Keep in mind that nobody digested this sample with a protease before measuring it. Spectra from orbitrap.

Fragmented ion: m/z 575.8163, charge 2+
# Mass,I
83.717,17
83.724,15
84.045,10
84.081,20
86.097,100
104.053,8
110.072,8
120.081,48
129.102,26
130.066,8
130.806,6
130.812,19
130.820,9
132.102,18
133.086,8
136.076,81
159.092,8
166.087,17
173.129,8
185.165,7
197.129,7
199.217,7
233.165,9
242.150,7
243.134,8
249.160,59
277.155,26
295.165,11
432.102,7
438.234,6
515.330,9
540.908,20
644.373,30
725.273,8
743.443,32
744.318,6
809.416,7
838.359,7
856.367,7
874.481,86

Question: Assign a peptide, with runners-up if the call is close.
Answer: YLMVENIRL
Posterior probability: 99%

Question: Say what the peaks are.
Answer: y1 132.102; y4 515.330; y5 644.373; y6 743.443; y7 874.481; b2 277.155; a2 249.160; E-H2O immonium 84.045; L/I immonium 86.097; M immonium 104.053; Y immonium 136.076